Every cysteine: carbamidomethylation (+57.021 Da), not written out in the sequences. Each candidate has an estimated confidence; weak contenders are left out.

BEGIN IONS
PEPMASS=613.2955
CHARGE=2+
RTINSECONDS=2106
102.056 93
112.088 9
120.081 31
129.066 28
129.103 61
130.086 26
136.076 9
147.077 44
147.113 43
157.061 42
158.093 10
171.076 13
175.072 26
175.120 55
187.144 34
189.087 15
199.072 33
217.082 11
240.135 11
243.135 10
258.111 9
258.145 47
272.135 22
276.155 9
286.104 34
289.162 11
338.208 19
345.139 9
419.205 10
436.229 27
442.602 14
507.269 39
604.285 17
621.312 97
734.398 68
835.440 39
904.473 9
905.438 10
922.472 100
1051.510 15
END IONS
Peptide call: SSESTLNAFNR
ID confidence: 99%
Other candidates: none
Explained intensity: 73%
Cleavages seen: 9 of 10
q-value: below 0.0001
Protein: ATP-binding/permease protein CydD (cydD, A0A0B7GWL7)
Location: 243-253
Precursor neutral mass: 1224.576 Da
Order not shown by the fragments: none
What each peak is: y8 at 922.472; y5 at 621.312; immonium E at 102.056; y6 at 734.398; y1 at 175.120; a2 at 147.077; b2-H2O at 157.061; y7 at 835.440; y4 at 507.269; b3-H2O at 286.104; internal-SE-H2O at 199.072; immonium F at 120.081; y3 at 436.229; b2 at 175.072; y2-NH3 at 272.135; prec-H2O 2+ at 604.285; y9 at 1051.510; internal-ST at 189.087; internal-ST-H2O at 171.076; y2 at 289.162; internal-SE at 217.082; y1-NH3 at 158.093; y3-NH3 at 419.205; y8-NH3 at 905.438; y8-H2O at 904.473; immonium R-NH3 at 112.088

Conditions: Sample conditions: material: cell pellet. Digested with trypsin. MS used: Q Exactive.